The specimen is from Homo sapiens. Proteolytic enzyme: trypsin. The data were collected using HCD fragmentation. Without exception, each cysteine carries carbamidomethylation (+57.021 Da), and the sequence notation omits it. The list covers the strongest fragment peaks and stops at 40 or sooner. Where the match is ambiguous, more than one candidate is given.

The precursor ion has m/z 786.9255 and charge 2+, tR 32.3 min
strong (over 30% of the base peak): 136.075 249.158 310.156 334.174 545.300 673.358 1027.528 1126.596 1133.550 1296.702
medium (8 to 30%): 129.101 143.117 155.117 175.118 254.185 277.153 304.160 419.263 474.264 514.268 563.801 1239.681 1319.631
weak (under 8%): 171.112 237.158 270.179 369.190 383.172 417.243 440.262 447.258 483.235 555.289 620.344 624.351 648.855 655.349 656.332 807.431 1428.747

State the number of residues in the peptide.
12 amino acid residues.

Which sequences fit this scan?
YIGIVK[+226.0776]QAGLER
Estimated confidence: high

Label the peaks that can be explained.
175.12 → y1 +R
304.16 → y2 +E
417.24 → y3 +L
474.26 → y4 +G
545.30 → y5 +A
673.36 → y6 +Q
1027.53 → y7 +K[+226.0776]
514.27 → y7^2
1126.60 → y8 +V
563.80 → y8^2
1239.68 → y9 +I
620.34 → y9^2
1296.70 → y10 +G
648.86 → y10^2
277.15 → b2 +YI
334.17 → b3 +G
447.26 → b4 +I
655.35 → y6-H2O
656.33 → y6-NH3
555.29 → y8-NH3^2
249.16 → a2
419.26 → a4
143.12 → int IG-CO
171.11 → int IG
270.18 → int GIV
483.24 → int K[+226.0776]Q
624.35 → int GIVK[+226.0776]
136.08 → immonium Y

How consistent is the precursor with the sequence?
Theory gives m/z 786.9320; the error is then -8.2 ppm.

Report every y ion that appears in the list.
y1, y2, y3, y4, y5, y6, y7, y8, y9 and y10.